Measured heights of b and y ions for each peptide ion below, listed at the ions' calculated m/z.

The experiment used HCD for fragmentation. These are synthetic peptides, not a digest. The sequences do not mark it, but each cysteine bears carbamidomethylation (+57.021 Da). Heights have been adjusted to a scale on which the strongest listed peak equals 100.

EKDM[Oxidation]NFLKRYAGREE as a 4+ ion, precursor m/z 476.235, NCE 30
148.060 19 "y1"; 258.145 1 "b2"; 373.172 1 "b3"; 374.540 4 "y9+++"; 423.563 12 "y10+++"; 440.717 14 "y7++"; 461.577 7 "y11+++"; 490.226 11 "y4";
504.765 83 "y8++"; 510.589 13 "y12+++"; 548.931 47 "y13+++"; 561.307 100 "y9++"; 591.630 13 "y14+++"; 634.250 2 "b5"; 634.841 28 "y10++"; 691.862 15 "y11++";
724.326 4 "y6"

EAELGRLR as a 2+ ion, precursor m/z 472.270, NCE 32
175.119 64 "y1"; 201.087 34 "b2"; 288.203 22 "y2"; 307.708 87 "y5++"; 330.130 19 "b3"; 372.230 33 "y6++"; 407.748 100 "y7++"; 501.326 15 "y4";
614.410 17 "y5"; 656.336 24 "b6"; 743.452 6 "y6"; 769.420 16 "b7"

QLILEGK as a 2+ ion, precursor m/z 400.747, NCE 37
147.113 28 "y1"; 204.134 100 "y2"; 242.150 5 "b2"; 333.177 33 "y3"; 355.234 2 "b3"; 446.261 42 "y4"; 559.345 16 "y5"; 672.429 2 "y6"

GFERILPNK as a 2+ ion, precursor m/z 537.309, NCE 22
147.113 14 "y1"; 205.097 3 "b2"; 261.156 4 "y2"; 358.208 67 "y3"; 370.742 9 "y6++"; 407.235 5 "b7++"; 471.293 5 "y4"; 490.241 2 "b4";
603.325 5 "b5"; 716.409 100 "b6"; 740.478 2 "y6"; 813.462 3 "b7"; 869.520 2 "y7"; 927.505 26 "b8"

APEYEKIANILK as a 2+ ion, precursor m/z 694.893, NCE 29
147.113 24 "y1"; 169.097 19 "b2"; 260.197 27 "y2"; 298.140 22 "b3"; 373.281 4 "y3"; 400.274 1 "y7++"; 461.203 9 "b4"; 487.324 10 "y4";
508.756 5 "b9++"; 546.327 11 "y9++"; 558.361 21 "y5"; 565.298 12 "b10++"; 590.246 14 "b5"; 610.848 15 "y10++"; 621.840 3 "b11++"; 659.374 100 "y11++";
671.445 21 "y6"; 718.341 9 "b6"; 799.540 28 "y7"; 831.425 11 "b7"; 902.462 7 "b8"; 928.583 26 "y8"; 1016.505 18 "b9"; 1091.646 38 "y9";
1129.589 29 "b10"; 1220.688 29 "y10"; 1242.673 12 "b11"; 1317.741 3 "y11"

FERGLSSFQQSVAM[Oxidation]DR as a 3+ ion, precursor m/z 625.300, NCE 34
175.119 67 "y1"; 290.146 13 "y2"; 433.219 10 "b3"; 437.181 18 "y3"; 490.241 8 "b4"; 508.218 100 "y4"; 526.762 18 "b9++"; 590.791 5 "b10++";
603.325 29 "b5"; 607.287 45 "y5"; 690.357 35 "b6"; 694.319 96 "y6"; 777.389 90 "b7"; 822.377 54 "y7"; 924.457 62 "b8"; 950.436 10 "y8";
1052.516 37 "b9"; 1267.607 6 "b11"

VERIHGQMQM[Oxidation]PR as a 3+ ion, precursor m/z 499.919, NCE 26
175.119 3 "y1"; 229.118 5 "b2"; 272.172 17 "y2"; 274.136 2 "y4++"; 318.185 47 "b5++"; 339.657 10 "y5++"; 346.696 24 "b6++"; 385.219 9 "b3";
403.686 3 "y6++"; 410.725 100 "b7++"; 419.207 18 "y3"; 432.197 10 "y7++"; 476.245 27 "b8++"; 498.303 13 "b4"; 500.726 17 "y8++"; 540.274 23 "b9++";
547.266 47 "y4"; 557.268 3 "y9++"; 613.792 18 "b10++"; 635.319 13 "y10++"; 635.362 49 "b5"; 678.306 66 "y5"; 692.384 15 "b6"; 699.840 36 "y11++";
806.365 10 "y6"; 820.442 12 "b7"; 863.386 32 "y7"; 951.483 4 "b8"

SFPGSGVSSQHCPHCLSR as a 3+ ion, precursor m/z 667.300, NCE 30
175.119 8 "y1"; 235.108 15 "b2"; 262.151 7 "y2"; 336.666 3 "y5++"; 375.235 3 "y3"; 385.192 10 "y6++"; 465.208 8 "y7++"; 533.737 10 "y8++";
535.266 8 "y4"; 641.282 10 "y10++"; 672.325 3 "y5"; 684.798 37 "y11++"; 734.333 12 "y12++"; 762.843 15 "y13++"; 769.377 54 "y6"; 806.368 34 "b9";
834.870 76 "y15++"; 883.396 100 "y16++"; 929.408 20 "y7"; 1066.467 10 "y8"